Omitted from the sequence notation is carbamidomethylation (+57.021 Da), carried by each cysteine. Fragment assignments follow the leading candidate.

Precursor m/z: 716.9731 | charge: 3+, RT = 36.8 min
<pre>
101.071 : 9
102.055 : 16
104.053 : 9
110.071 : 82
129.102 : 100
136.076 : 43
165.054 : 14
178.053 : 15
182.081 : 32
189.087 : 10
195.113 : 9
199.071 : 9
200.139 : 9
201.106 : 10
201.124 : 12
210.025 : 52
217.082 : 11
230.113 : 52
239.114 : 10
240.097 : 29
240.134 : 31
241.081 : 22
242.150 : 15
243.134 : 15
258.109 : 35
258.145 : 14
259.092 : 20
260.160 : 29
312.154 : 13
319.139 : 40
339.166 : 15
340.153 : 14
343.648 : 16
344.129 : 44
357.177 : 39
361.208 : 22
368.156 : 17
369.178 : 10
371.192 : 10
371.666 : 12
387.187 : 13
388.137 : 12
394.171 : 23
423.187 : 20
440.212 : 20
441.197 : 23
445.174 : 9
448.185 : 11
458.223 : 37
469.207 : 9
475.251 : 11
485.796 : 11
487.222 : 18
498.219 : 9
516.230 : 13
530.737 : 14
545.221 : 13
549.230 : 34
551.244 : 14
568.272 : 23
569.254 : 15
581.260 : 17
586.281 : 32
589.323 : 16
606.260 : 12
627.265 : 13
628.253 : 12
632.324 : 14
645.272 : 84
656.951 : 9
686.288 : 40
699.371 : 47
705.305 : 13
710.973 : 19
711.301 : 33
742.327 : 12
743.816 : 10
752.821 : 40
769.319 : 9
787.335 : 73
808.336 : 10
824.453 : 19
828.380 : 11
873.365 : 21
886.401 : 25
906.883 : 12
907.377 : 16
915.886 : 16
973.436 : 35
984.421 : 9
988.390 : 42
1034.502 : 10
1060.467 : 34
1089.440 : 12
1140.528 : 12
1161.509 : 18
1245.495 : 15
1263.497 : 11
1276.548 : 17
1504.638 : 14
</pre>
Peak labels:
mz,ion
182.081,y(1)
319.139,y(2)
448.185,y(3)
549.230,y(4)
686.288,y(5)
343.648,y(5)++
787.335,y(6)
394.171,y(6)++
886.401,y(7)
973.436,y(8)
487.222,y(8)++
1060.467,y(9)
530.737,y(9)++
1161.509,y(10)
581.260,y(10)++
1276.548,y(11)
1504.638,y(13)
752.821,y(13)++
258.145,b(2)
387.187,b(3)
516.230,b(4)
645.272,b(5)
742.327,b(6)
371.666,b(6)++
873.365,b(7)
988.390,b(8)
1089.440,b(9)
545.221,b(9)++
1263.497,b(11)
915.886,b(16)++
984.421,b(17)++
769.319,y(6)-H2O
743.816,y(13)-H2O++
808.336,y(14)-H2O++
240.134,b(2)-H2O
369.178,b(3)-H2O
498.219,b(4)-H2O
627.265,b(5)-H2O
1245.495,b(11)-H2O
906.883,b(16)-H2O++
907.377,b(16)-NH3++
710.973,parent-H2O+++
711.301,parent-NH3+++
189.087,int TS
199.071,int DT-H2O
201.124,int VT
217.082,int DT
239.114,int TH
241.081,int EE-H2O
259.092,int EE
344.129,int PMD
368.156,int HTE
388.137,int EEE
445.174,int PMDT
469.207,int THTE
102.055,E immonium
104.053,M immonium
110.071,H immonium
136.076,Y immonium
Sequence: KEEEEPMDTSSVTHTEHY
P(correct): 0.99
Formula: C89H133N23O37S
Intensity explained: 59%
Protein match: Heterogeneous nuclear ribonucleoprotein R (HNRNPR, O43390)

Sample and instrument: The sample originates from Homo sapiens. Protease: chymotrypsin. MS instrument: Q Exactive Plus | fragmentation: HCD.